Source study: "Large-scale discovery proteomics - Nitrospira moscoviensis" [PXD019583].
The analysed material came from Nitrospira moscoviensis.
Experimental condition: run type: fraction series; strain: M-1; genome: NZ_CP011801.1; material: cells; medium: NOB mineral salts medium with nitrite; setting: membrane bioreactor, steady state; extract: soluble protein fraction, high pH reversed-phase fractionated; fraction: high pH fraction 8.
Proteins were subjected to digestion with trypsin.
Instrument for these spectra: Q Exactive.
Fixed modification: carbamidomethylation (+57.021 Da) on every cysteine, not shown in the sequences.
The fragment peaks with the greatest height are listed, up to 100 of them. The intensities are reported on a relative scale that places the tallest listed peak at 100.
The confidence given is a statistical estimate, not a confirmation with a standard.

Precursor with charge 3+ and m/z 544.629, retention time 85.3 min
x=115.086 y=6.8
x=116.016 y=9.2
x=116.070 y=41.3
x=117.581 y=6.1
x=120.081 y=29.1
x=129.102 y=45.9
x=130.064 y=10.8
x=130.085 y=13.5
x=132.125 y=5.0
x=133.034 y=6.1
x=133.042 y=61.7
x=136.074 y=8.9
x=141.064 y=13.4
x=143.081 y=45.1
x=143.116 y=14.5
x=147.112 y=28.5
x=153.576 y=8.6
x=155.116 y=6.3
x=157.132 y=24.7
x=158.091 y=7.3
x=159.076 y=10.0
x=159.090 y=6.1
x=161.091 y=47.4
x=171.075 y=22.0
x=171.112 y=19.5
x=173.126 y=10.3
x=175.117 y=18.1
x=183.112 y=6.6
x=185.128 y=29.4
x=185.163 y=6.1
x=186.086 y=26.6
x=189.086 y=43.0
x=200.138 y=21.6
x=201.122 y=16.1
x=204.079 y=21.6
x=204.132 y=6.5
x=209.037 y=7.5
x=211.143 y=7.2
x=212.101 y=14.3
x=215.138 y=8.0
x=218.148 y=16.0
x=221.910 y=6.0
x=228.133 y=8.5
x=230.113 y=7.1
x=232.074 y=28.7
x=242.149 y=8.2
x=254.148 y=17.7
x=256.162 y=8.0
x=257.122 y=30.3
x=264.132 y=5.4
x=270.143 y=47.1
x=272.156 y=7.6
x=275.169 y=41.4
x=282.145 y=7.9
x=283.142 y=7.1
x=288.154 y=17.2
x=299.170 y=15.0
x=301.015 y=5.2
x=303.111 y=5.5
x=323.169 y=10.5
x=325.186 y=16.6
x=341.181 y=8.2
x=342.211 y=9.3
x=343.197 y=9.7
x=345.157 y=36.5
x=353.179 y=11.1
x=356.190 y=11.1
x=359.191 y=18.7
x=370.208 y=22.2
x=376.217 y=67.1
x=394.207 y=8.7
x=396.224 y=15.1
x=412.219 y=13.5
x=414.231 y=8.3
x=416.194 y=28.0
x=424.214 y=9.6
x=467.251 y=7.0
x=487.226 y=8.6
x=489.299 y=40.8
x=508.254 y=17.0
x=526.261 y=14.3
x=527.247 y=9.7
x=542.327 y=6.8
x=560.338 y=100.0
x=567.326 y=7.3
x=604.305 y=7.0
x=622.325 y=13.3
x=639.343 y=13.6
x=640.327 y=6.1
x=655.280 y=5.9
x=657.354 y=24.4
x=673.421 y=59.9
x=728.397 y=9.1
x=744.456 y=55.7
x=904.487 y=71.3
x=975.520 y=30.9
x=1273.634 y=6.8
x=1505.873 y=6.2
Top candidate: STVAANLACALALTGAK (very strong)
Observed mass: 1630.865 Da; Order taken from the database: S1-T2, A5-L7
Ions assigned:
| m/z | ion |
|---|---|
| 560.338 | y6 |
| 904.487 | y9 |
| 376.217 | y4 |
| 133.042 | Imm-C(cam) |
| 673.421 | y7 |
| 744.456 | y8 |
| 161.091 | a2 |
| 270.143 | b3-H2O |
| 129.102 | y1-H2O |
| 143.081 | internal AA |
| 189.086 | b2 |
| 275.169 | y3 |
| 489.299 | y5 |
| 345.157 | internal LAC |
| 975.520 | y10 |
| 257.122 | internal AAN |
| 185.128 | internal LA |
| 232.074 | internal AC |
| 147.112 | y1 |
| 416.194 | internal LACA |
| 186.086 | internal AN |
| 157.132 | internal LA-CO |
| 657.354 | b7 |
| 370.208 | internal AANL |
| 171.075 | b2-H2O |
| 200.138 | y2-H2O |
| 204.079 | internal AC-CO |
| 171.112 | internal VA |
| 359.191 | b4 |
| 288.154 | b3 |
| 201.122 | y2-NH3 |
| 218.148 | y2 |
| 299.170 | internal ANL |
| 143.116 | internal VA-CO |
| 212.101 | internal TGA-H2O |
| 526.261 | b6-H2O |
| 639.343 | b7-H2O |
| 130.085 | y1-NH3 |
| 412.219 | b5-H2O |
| 141.064 | internal TG-H2O |
| 356.190 | internal VAAN |
| 159.076 | internal TG |
| 343.197 | internal TVAA |
| 527.247 | b6-NH3 |
| 728.397 | b8 |
| 228.133 | internal NL |
| 242.149 | internal VAA |
| 341.181 | b4-H2O |
| 215.138 | internal LT |
| 256.162 | internal ALA |
| 272.156 | y6-NH3++ |
| 158.091 | internal AN-CO |
| 230.113 | internal TGA |
| 542.327 | y6-H2O |
| 115.086 | internal AA-CO |
| 640.327 | b7-NH3 |
| 303.111 | internal ACA |